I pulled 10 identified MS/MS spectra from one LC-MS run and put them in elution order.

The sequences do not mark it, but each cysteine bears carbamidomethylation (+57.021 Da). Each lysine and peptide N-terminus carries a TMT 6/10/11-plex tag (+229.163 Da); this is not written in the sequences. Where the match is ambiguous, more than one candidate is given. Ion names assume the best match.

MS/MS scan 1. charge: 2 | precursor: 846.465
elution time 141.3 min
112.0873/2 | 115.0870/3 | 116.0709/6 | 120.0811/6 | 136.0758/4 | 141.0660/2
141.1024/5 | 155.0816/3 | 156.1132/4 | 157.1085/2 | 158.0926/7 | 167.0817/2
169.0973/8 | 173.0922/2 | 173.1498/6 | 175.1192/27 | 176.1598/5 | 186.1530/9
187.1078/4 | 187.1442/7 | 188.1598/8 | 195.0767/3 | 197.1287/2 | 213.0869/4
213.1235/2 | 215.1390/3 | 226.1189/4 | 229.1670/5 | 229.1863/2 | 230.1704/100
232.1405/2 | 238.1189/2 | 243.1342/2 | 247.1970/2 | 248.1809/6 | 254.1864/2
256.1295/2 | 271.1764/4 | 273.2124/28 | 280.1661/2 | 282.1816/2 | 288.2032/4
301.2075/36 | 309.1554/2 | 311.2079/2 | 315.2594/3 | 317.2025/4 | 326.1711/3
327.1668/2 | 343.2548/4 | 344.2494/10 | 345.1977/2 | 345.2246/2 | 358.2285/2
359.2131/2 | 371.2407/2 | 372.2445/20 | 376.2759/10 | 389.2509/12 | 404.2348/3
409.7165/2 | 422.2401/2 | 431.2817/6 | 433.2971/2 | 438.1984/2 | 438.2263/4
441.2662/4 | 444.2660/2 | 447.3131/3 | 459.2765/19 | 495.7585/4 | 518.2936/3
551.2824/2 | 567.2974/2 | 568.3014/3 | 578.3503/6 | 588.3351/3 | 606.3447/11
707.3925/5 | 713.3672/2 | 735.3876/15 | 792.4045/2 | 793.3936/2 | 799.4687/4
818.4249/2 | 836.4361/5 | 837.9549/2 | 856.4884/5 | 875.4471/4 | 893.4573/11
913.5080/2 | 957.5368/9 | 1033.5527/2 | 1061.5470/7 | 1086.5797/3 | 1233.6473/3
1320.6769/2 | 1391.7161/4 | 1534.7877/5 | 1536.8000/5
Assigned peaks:
y1: 175.1192
y2: 288.2032
y3: 389.2509
y4: 518.2936
y7: 799.4687
y8: 856.4884
y9: 957.5368
y10: 1086.5797
y11: 1233.6473
y12: 1320.6769
y13: 1391.7161
b1: 301.2075
b2: 372.2445
b3: 459.2765
b4: 606.3447
b5: 735.3876
b6: 836.4361
b7: 893.4573
b9: 1061.5470
y1-H2O: 157.1085
y1-NH3: 158.0926
y2-NH3: 271.1764
y3-H2O: 371.2407
b3-H2O: 441.2662
b4-H2O: 588.3351
b6-H2O: 818.4249
b7-H2O: 875.4471
a1: 273.2124
a2: 344.2494
a3: 431.2817
a4: 578.3503
a5: 707.3925
a9: 1033.5527
precursor-NH3 2+: 837.9549
int PA-CO: 141.1024
int GP: 155.0816
int PA: 169.0973
int TL-CO: 187.1442
int TL-H2O: 197.1287
int TL: 215.1390
int GPA: 226.1189
int TGP-H2O: 238.1189
int IE: 243.1342
int TGP: 256.1295
int PAI: 282.1816
int TGPA: 327.1668
immonium R-NH3: 112.0873
immonium F: 120.0811
cleaved tag: 230.1704
Top candidate: AASFETGPAIETLR
Match probability: 0.99
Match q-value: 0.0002
Measured neutral mass: 1690.915 Da

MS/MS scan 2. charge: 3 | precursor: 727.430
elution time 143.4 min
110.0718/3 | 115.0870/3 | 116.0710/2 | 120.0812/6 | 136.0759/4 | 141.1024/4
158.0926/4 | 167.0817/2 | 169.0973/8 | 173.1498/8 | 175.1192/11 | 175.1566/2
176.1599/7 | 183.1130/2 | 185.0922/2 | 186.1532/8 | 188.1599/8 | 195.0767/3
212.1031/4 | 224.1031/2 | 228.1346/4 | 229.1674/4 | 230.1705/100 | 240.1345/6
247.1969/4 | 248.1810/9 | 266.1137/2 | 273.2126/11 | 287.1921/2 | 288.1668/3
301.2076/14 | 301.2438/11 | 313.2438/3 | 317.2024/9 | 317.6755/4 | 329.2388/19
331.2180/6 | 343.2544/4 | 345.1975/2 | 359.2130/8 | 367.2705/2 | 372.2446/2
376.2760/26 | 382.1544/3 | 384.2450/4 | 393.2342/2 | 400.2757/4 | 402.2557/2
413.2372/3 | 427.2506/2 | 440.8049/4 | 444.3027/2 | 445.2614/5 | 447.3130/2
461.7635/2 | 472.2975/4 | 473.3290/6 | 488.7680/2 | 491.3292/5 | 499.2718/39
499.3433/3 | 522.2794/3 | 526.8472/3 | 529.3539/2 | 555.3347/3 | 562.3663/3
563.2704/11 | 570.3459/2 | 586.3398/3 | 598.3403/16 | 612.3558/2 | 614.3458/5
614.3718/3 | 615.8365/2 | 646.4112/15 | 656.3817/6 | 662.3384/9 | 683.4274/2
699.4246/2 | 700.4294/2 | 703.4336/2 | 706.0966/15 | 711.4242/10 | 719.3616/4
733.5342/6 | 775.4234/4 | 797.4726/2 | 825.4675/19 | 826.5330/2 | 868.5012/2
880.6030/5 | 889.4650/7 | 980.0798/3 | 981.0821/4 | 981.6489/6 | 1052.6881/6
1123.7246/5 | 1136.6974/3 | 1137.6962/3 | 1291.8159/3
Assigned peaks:
y1: 376.2760
y2: 733.5342
y2 2+: 367.2705
y3: 880.6030
y3 2+: 440.8049
y4: 981.6489
y4 2+: 491.3292
y5: 1052.6881
y5 2+: 526.8472
y6: 1123.7246
y6 2+: 562.3663
y8: 1291.8159
y8 2+: 646.4112
y9 2+: 703.4336
b1: 301.2076
b3: 563.2704
b4: 662.3384
b5: 775.4234
b6: 889.4650
b2-CH4SO: 384.2450
b3-CH4SO: 499.2718
b4-CH4SO: 598.3403
b5-CH4SO: 711.4242
b6-CH4SO: 825.4675
a1: 273.2126
precursor-CH4SO 3+: 706.0966
int PAA: 240.1345
immonium F: 120.0812
cleaved tag: 230.1705
Top candidate: AM(+15.99)DVLNPAAATFKK
Match probability: 0.99
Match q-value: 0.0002
Measured neutral mass: 2179.268 Da

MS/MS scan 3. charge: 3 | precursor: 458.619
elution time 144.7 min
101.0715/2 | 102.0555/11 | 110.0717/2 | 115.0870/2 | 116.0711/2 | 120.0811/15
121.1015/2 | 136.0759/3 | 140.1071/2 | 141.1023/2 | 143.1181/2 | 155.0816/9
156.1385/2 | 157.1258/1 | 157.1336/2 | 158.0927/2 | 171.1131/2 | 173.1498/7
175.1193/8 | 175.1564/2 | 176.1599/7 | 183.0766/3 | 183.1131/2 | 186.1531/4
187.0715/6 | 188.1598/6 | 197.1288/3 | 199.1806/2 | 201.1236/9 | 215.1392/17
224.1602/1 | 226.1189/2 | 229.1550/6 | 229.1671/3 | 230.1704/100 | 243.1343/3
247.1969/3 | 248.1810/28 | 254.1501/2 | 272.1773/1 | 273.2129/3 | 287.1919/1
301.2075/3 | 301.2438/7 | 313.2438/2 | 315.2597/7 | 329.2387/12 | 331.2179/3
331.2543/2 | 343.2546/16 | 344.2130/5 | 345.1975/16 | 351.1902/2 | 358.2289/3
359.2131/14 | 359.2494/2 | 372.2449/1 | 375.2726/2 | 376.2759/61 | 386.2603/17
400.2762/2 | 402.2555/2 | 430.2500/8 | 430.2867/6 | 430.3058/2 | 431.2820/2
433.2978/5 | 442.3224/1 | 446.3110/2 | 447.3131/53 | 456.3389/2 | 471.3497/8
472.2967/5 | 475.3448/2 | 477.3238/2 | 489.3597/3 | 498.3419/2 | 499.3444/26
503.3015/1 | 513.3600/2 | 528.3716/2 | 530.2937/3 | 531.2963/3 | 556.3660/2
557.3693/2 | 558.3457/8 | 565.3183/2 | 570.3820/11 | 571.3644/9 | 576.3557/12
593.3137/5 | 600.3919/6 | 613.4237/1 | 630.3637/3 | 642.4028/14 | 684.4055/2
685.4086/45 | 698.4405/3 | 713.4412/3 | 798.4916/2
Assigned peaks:
y1: 376.2759
y2: 447.3131
y2 2+: 224.1602
y3: 576.3557
b1: 329.2387
b2: 386.2603
b3: 499.3444
b4: 570.3820
b5: 685.4086
b6: 798.4916
y1-NH3: 359.2494
y2-NH3: 430.2867
y3-H2O: 558.3457
a1: 301.2438
a3: 471.3497
immonium E: 102.0555
cleaved tag: 230.1704
Top candidate: VGLADLEAK
Match probability: 0.99
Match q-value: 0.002
Measured neutral mass: 1372.835 Da

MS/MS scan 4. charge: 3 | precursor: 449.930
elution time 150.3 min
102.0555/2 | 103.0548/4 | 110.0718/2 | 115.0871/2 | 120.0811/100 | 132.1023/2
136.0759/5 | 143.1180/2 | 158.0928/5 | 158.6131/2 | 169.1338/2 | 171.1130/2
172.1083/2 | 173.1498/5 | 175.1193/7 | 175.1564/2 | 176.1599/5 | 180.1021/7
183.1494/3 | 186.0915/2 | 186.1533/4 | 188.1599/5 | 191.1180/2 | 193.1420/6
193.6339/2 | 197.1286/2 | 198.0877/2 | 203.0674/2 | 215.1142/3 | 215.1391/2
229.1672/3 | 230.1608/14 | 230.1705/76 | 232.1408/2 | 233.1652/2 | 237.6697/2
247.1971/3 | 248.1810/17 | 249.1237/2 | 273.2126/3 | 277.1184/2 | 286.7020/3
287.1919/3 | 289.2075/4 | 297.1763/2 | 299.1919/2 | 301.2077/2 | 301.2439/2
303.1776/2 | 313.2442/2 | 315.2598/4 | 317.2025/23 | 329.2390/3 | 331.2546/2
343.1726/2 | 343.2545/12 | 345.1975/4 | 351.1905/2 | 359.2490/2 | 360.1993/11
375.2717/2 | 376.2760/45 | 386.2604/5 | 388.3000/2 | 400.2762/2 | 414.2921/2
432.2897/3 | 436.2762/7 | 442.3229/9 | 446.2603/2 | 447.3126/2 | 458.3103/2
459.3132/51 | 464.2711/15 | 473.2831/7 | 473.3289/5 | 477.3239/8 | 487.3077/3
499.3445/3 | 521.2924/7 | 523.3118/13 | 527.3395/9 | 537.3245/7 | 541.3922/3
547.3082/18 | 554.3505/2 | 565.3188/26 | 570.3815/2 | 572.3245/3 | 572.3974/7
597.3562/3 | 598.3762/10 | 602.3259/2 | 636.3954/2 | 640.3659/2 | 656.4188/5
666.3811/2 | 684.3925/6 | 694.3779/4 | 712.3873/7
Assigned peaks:
y1: 376.2760
y2: 523.3118
y3: 636.3954
b1: 317.2025
b2: 464.2711
b3: 565.3188
b4: 712.3873
y1-NH3: 359.2490
y2-CH4SO: 459.3132
y3-CH4SO: 572.3974
b2-H2O: 446.2603
b3-H2O: 547.3082
b4-H2O: 694.3779
a1: 289.2075
a2: 436.2762
a3: 537.3245
a4: 684.3925
immonium F: 120.0811
cleaved tag: 230.1705
Top candidate: SFTFIM(+15.99)K
Match probability: 0.99
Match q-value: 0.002
Measured neutral mass: 1346.768 Da

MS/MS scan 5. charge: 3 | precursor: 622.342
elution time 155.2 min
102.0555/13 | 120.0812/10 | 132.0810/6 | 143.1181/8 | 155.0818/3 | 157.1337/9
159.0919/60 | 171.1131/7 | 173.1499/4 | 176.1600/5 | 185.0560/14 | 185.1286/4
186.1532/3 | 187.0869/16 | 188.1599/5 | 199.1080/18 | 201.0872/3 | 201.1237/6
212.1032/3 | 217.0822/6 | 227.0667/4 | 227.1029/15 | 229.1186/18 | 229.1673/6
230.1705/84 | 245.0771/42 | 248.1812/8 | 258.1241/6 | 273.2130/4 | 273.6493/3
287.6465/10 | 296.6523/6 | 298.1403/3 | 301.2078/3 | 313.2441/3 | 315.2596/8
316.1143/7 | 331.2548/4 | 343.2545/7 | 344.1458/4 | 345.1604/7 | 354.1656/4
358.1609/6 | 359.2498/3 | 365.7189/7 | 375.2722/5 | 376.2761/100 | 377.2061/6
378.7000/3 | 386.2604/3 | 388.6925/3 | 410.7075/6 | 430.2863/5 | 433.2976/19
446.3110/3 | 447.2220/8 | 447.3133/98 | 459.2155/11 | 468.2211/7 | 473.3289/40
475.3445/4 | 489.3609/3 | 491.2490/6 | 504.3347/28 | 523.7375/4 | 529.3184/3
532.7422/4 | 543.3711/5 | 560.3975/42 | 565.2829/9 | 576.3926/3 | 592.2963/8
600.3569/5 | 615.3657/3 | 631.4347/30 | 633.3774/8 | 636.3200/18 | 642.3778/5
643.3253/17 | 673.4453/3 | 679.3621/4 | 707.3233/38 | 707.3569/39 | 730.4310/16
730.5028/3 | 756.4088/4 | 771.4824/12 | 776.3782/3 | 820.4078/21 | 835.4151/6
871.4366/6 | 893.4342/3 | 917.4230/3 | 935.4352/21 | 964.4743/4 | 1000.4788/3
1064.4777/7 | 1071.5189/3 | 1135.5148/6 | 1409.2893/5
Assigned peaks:
y1: 376.2761
y2: 447.3133
y3: 560.3975
y4: 631.4347
y5: 730.5028
b1: 377.2061
b2: 491.2490
b3: 592.2963
b4: 707.3233
b5: 820.4078
b6: 935.4352
b7: 1064.4777
b8: 1135.5148
y1-NH3: 359.2498
y2-NH3: 430.2863
y3-NH3: 543.3711
b4-CH4SO: 643.3253
b5-CH4SO: 756.4088
b6-CH4SO: 871.4366
b6-H2O: 917.4230
b7-CH4SO: 1000.4788
b8-CH4SO: 1071.5189
int DEA: 316.1143
int DLD: 344.1458
int LDE: 358.1609
immonium E: 102.0555
cleaved tag: 230.1705
Top candidate: M(+15.99)NTDLDEAVALAK
Match probability: 0.99
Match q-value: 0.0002
Measured neutral mass: 1864.004 Da
Probable second peptide in the scan: DGYAAWAAVPEAGK (3+), giving y2 433.2976, y3 504.3347, b3 565.2829, y4 633.3774, b4 636.3200, b5 707.3569, y5 730.4310, b6 893.4342, b7 964.4743

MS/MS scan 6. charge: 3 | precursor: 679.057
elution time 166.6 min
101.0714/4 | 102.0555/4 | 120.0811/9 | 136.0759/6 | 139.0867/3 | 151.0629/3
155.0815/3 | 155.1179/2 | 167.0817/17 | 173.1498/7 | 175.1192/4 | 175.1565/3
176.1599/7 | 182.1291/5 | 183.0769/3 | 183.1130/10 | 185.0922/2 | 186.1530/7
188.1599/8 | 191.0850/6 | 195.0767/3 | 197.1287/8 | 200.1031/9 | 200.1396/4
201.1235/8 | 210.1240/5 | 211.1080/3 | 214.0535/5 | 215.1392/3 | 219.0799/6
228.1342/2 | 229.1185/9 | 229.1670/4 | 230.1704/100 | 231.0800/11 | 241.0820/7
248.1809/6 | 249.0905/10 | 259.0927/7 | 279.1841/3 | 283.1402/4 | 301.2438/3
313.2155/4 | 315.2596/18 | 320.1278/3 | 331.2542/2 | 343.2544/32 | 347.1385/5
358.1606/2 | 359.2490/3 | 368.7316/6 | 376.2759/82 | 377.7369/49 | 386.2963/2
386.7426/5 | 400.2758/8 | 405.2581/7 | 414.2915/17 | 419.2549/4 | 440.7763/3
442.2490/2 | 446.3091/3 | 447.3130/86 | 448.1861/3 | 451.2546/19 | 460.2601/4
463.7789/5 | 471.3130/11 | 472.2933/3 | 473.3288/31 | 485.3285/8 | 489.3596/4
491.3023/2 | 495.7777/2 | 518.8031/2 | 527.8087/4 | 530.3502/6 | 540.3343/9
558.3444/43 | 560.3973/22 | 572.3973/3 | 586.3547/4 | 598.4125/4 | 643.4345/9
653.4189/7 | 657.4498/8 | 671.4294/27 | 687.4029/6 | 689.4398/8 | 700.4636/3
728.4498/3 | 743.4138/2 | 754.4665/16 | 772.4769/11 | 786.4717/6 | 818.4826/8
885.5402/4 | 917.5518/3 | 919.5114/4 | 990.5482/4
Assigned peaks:
y1: 376.2759
y2: 447.3130
y3: 560.3973
y4: 689.4398
y5: 818.4826
y6: 917.5518
b1: 343.2544
b2: 414.2915
b3: 471.3130
b4: 558.3444
b5: 671.4294
b6: 772.4769
b7: 919.5114
b8: 990.5482
y1-NH3: 359.2490
b4-H2O: 540.3343
b5-H2O: 653.4189
b6-H2O: 754.4665
a1: 315.2596
a2: 386.2963
a4: 530.3502
a5: 643.4345
int SI-H2O: 183.1130
int M(+15.99)A-CO: 191.0850
int IT-H2O: 197.1287
int AQ: 200.1031
int QV-CO: 200.1396
int SI: 201.1235
int VE-H2O: 211.1080
int IT: 215.1392
int M(+15.99)A: 219.0799
int QV: 228.1342
int VE: 229.1185
int TM(+15.99)-H2O: 231.0800
int EE-H2O: 241.0820
int TM(+15.99): 249.0905
int EE: 259.0927
int TM(+15.99)A: 320.1278
int M(+15.99)AQ: 347.1385
int VEE: 358.1606
int TM(+15.99)AQ: 448.1861
immonium Q: 101.0714
immonium E: 102.0555
cleaved tag: 230.1704
Top candidate: IAGSITM(+15.99)AQVEEIAK
Match probability: 0.99
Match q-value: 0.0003
Measured neutral mass: 2034.149 Da
Probable second peptide in the scan: LGWTVVPK (2+), giving b2 400.2758, y2 473.3288, y3 572.3973, b3 586.3547, b4 687.4029, b5 786.4717, b6 885.5402

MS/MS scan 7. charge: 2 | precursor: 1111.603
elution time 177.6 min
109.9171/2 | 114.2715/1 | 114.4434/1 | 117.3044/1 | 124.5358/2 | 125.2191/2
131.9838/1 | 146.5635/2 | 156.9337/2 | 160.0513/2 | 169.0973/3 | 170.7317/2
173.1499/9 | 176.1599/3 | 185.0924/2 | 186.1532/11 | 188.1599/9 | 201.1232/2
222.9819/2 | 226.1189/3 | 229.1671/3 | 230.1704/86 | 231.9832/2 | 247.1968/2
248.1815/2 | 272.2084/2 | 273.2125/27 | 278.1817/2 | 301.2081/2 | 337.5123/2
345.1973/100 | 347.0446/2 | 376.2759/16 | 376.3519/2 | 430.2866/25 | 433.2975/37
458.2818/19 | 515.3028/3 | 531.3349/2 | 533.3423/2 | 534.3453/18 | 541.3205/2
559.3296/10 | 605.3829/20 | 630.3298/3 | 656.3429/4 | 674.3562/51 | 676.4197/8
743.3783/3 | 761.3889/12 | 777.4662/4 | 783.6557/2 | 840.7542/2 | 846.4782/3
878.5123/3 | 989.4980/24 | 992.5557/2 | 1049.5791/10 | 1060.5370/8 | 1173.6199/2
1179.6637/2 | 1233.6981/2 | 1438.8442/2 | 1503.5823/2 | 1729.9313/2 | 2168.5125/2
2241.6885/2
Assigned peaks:
y1: 376.2759
y2: 433.2975
y3: 534.3453
y4: 605.3829
y5: 676.4197
y6: 777.4662
y7: 878.5123
y8: 992.5557
y9: 1049.5791
y11: 1233.6981
b1: 345.1973
b2: 458.2818
b3: 559.3296
b4: 674.3562
b5: 761.3889
b7: 989.4980
b8: 1060.5370
b9: 1173.6199
b3-H2O: 541.3205
b4-H2O: 656.3429
b5-H2O: 743.3783
a2: 430.2866
a3: 531.3349
int SL: 201.1232
cleaved tag: 230.1704
Top candidate: DITDSLDALGNTTAATGK
Match probability: 0.99
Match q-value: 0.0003
Measured neutral mass: 2221.191 Da

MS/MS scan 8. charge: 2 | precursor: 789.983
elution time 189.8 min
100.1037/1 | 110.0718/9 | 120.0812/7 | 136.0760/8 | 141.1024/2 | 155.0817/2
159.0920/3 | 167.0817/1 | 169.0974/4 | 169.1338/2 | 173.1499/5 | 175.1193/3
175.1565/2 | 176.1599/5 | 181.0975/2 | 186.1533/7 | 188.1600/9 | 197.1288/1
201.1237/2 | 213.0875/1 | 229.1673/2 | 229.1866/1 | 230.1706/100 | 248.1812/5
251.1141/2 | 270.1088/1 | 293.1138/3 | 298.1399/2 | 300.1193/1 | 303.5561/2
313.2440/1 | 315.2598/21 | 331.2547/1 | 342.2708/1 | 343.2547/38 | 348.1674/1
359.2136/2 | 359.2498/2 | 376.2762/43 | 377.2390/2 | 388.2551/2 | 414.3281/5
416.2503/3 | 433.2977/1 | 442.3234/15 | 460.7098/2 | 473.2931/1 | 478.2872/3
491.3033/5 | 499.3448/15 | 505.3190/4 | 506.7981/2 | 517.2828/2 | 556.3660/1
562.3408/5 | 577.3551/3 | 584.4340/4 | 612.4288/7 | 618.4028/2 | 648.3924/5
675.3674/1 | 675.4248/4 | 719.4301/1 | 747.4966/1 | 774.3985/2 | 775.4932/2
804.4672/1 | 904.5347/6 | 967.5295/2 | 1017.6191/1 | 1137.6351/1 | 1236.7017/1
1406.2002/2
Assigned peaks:
y1: 376.2762
y2: 491.3033
y3: 562.3408
y4: 675.4248
y5: 804.4672
y6: 967.5295
y8: 1137.6351
y9: 1236.7017
b1: 343.2547
b2: 442.3234
b3: 499.3448
b4: 612.4288
b5: 775.4932
b6: 904.5347
b7: 1017.6191
y1-NH3: 359.2498
y2-H2O: 473.2931
a1: 315.2598
a2: 414.3281
a4: 584.4340
a5: 747.4966
int YE: 293.1138
immonium Y: 136.0760
cleaved tag: 230.1706
Top candidate: LVGLYEIADK
Match probability: 0.99
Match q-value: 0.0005
Measured neutral mass: 1577.951 Da

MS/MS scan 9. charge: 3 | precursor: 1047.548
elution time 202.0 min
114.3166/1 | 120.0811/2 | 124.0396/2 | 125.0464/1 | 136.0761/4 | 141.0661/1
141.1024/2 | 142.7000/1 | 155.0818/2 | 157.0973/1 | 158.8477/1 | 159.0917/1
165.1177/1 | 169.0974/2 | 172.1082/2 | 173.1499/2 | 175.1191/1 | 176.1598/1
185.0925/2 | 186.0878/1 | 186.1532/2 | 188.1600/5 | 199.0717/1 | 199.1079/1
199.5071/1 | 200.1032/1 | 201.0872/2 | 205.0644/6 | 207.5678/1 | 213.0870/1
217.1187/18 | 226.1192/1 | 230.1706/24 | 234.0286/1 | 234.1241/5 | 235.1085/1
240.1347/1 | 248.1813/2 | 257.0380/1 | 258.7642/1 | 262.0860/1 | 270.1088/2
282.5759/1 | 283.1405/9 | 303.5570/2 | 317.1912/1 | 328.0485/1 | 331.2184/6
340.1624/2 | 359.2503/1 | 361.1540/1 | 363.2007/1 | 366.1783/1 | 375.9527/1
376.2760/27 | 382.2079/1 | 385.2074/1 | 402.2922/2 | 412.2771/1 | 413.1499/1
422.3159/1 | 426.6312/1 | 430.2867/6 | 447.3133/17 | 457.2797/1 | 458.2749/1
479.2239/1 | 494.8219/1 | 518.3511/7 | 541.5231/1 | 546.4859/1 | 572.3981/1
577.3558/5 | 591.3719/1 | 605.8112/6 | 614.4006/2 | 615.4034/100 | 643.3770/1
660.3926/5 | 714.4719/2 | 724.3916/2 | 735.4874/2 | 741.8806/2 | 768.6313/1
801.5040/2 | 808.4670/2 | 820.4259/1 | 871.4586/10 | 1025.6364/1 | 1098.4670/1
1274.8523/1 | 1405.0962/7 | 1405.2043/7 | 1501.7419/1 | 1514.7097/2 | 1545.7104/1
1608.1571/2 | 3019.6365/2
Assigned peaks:
y1: 376.2760
y2: 447.3133
y3: 518.3511
y4: 615.4034
y5: 714.4719
y6: 801.5040
b1: 331.2184
b2: 430.2867
b3: 577.3558
b4: 724.3916
b5: 871.4586
y1-NH3: 359.2503
b2-H2O: 412.2771
b4-CH4SO: 660.3926
a2: 402.2922
int PA-CO: 141.1024
int PG: 155.0818
int VG: 157.0973
int PA: 169.0974
int AQ-CO: 172.1082
int GQ: 186.0878
int AQ: 200.1032
int EA: 201.0872
int GM(+15.99): 205.0644
int PAA: 240.1347
int GM(+15.99)G: 262.0860
int PGQ: 283.1405
int PGQG: 340.1624
int VGM(+15.99)G: 361.1540
immonium F: 120.0811
cleaved tag: 230.1706
Top candidate: TVFM(+15.99)FPGQGAQAVGM(+15.99)GVEAAESVPAAK
Match probability: 0.90
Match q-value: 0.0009
Measured neutral mass: 3139.622 Da

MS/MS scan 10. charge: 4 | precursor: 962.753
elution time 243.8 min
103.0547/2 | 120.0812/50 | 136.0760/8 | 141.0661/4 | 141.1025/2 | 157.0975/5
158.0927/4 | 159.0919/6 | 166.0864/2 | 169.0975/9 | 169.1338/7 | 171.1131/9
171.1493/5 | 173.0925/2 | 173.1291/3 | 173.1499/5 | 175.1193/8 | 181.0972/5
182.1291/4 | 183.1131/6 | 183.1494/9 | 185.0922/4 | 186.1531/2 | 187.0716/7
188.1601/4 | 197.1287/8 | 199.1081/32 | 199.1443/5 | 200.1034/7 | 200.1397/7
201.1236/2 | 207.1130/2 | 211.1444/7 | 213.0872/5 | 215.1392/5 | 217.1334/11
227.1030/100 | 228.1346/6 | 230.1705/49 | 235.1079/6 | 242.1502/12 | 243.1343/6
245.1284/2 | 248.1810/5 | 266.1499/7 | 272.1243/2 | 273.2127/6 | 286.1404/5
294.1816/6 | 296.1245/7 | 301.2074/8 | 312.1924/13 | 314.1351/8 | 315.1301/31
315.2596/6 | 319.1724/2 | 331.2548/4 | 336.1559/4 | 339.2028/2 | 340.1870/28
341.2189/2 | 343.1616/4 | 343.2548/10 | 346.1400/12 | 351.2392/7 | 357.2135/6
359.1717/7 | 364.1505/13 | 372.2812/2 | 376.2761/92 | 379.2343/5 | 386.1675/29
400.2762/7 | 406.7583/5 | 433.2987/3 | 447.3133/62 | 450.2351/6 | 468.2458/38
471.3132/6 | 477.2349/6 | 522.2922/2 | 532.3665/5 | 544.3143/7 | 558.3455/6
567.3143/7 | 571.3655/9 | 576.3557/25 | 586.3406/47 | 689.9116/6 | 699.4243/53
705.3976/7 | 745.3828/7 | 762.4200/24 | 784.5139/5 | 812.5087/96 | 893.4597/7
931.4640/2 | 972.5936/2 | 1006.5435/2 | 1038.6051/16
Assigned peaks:
y1: 376.2761
y2: 447.3133
y3: 576.3557
y4: 705.3976
y5: 762.4200
y6: 893.4597
y7: 1006.5435
b1: 301.2074
b2: 400.2762
b3: 471.3132
b4: 586.3406
b5: 699.4243
b6: 812.5087
b8: 1038.6051
y3-H2O: 558.3455
a1: 273.2127
a2: 372.2812
a6: 784.5139
int SP-CO: 157.0975
int VA: 171.1131
int VV-CO: 171.1493
int PT-H2O: 181.0972
int LP-CO: 183.1494
int SP: 185.0922
int AD: 187.0716
int PT: 199.1081
int VV: 199.1443
int QV-CO: 200.1397
int LP: 211.1444
int DP: 213.0872
int EI-CO: 215.1392
int PF-CO: 217.1334
int PE: 227.1030
int QV: 228.1346
int IQ: 242.1502
int EI: 243.1343
int PF: 245.1284
int SSP: 272.1243
int VAD: 286.1404
int PTD-H2O: 296.1245
int PTD: 314.1351
int LPE: 340.1870
int IQV: 341.2189
int VAGD: 343.1616
int TDF-H2O: 346.1400
int PFN: 359.1717
int TDF: 364.1505
int NSSP: 386.1675
int PEIQ: 468.2458
int PEIQV: 567.3143
immonium F: 120.0812
cleaved tag: 230.1705
Top candidate: AVADLLPEIQVVAGDPFNSSPTDFELMGEEAK
Match probability: 0.90
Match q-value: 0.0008
Measured neutral mass: 3846.983 Da

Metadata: Sampled organism(s): Emiliania huxleyi. Quantitative TMT proteomics of whole-cell Emiliania huxleyi proteome over a 24 hour light/dark cycle, and comparing calcifying C-cells with non-calcifying N-cells. The design samples time points across the diel cycle. Digest: trypsin. The spectra come from Q Exactive HF, and fragmentation was by HCD.